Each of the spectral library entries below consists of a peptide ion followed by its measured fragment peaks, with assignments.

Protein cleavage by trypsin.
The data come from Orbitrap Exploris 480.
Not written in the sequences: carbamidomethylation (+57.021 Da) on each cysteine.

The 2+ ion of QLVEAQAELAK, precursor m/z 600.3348
120.080 = 34
120.938 = 10
127.087 = 13
129.065 = 25
129.101 = 100 (y1-H2O)
130.085 = 31 (y1-NH3)
136.074 = 46
143.117 = 32
147.112 = 63 (y1)
155.081 = 20
157.095 = 8
158.092 = 12
159.565 = 10
169.132 = 16
171.074 = 10
171.112 = 35
173.092 = 14 (int EA-CO)
173.128 = 17
175.118 = 49
177.014 = 9
185.128 = 10 (int LA)
185.164 = 18 (int LV-CO)
186.123 = 16
193.920 = 8
196.143 = 41
197.128 = 68
200.103 = 13 (int AQ)
200.138 = 18 (y2-H2O)
201.087 = 20 (int EA)
201.122 = 32 (y2-NH3)
212.102 = 12
213.157 = 16 (int LV)
214.154 = 86 (a2)
218.149 = 32 (y2)
224.138 = 44 (b2-H2O)
225.122 = 12 (b2-NH3)
226.118 = 10
226.537 = 99
226.569 = 38
228.134 = 13
229.118 = 33 (int VE)
237.123 = 9
242.148 = 49 (b2)
244.165 = 12
255.144 = 9
260.198 = 10
272.171 = 17
274.187 = 10
285.156 = 18
296.197 = 13
311.134 = 10 (int EAQ-H2O)
324.190 = 28 (b3-NH3)
329.144 = 14 (int EAQ)
331.232 = 23 (y3)
341.220 = 18 (b3)
452.248 = 10 (b4-H2O)
457.864 = 9
460.274 = 22 (y4)
499.294 = 9
531.309 = 25 (y5)
551.758 = 9
591.327 = 69 (p-H2O^2)
633.294 = 10
642.327 = 15
659.368 = 24 (y6)
689.380 = 12
722.390 = 10
730.406 = 83 (y7)
732.383 = 10
784.372 = 14
786.420 = 12
800.414 = 12
817.426 = 20
830.448 = 13
841.434 = 23 (y8-H2O)
851.418 = 25 (b8-H2O)
859.447 = 92 (y8)
916.510 = 22
958.516 = 92 (y9)
1070.516 = 10
1071.596 = 19 (y10)
Posterior probability: 0.99